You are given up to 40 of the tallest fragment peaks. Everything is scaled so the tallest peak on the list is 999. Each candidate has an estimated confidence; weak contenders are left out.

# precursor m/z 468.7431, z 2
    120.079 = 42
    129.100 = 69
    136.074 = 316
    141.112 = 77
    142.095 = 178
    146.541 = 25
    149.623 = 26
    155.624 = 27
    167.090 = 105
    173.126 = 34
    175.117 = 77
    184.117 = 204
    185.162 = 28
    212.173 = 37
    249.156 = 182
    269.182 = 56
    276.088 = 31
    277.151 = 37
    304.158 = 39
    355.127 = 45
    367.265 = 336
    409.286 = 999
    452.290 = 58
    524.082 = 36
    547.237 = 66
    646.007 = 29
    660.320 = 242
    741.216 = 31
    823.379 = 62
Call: LYLNEER (99%)
Mods: none
Formula: C41H65N11O14
Precursor error: +0.4 ppm
Bonds covered: 5 of 6
Neutral mass: 935.472 Da
Ion assignments:
136.074 → imm. Y
660.320 → y5
249.156 → a2
175.117 → y1
547.237 → y4
823.379 → y6
304.158 → y2
277.151 → b2

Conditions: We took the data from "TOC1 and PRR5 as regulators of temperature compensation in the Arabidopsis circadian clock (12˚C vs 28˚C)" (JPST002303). This one is from Arabidopsis thaliana. The sample was digested using trypsin. Instrument: Orbitrap Exploris 480; fragmentation: HCD.